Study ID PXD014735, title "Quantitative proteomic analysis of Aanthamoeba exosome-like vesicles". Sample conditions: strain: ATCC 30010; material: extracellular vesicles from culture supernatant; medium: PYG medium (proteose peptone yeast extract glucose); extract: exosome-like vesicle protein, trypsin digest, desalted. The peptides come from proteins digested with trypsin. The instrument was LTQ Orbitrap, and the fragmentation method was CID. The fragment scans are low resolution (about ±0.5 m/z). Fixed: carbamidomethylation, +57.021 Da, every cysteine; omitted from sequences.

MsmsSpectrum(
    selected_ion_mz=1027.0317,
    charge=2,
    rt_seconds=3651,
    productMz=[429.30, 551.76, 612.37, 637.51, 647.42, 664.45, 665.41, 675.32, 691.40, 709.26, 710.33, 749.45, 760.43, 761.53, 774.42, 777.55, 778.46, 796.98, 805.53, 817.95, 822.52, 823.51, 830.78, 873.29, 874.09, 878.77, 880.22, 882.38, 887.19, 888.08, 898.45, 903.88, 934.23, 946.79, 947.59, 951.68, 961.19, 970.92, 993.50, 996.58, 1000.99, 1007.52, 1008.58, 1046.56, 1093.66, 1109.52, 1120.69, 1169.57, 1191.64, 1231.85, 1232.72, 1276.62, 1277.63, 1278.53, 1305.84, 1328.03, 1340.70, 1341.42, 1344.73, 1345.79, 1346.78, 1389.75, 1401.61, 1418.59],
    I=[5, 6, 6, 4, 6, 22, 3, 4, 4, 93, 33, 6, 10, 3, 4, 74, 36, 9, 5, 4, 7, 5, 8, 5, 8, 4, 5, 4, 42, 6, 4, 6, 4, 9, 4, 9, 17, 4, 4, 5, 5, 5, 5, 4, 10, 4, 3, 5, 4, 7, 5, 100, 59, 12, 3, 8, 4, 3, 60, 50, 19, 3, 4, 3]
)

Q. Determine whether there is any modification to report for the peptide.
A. No, none to report.

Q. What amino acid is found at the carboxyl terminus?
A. D, that is, aspartate.

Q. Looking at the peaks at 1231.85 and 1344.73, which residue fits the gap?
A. The peaks are 112.88 apart, matching leucine or isoleucine (L/I) with residue mass 113.08.

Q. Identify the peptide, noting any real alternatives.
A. IHWNLIPATGQLPPAYFD
Estimated probability: 99%

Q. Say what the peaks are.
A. 612.37 = y5; 709.26 = y6; 822.52 = y7; 1007.52 = y9; 1276.62 = y12; 1389.75 = y13; 664.45 = b5; 777.55 = b6; 1046.56 = b9; 1231.85 = b11; 1344.73 = b12; 887.19 = b16^2+; 691.40 = y6-H2O; 647.42 = b5-NH3; 760.43 = b6-NH3; 951.68 = b17-H2O^2+; 749.45 = a6; 665.41 = b5 iso1; 710.33 = y6 iso1; 761.53 = b6-NH3 iso1; 778.46 = b6 iso1; 1232.72 = b11 iso1; 1277.63 = y12 iso1; 1345.79 = b12 iso1

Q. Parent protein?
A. Kelch repeat-containing protein (ACA1_233440, L8H3E5), residues 266 to 283.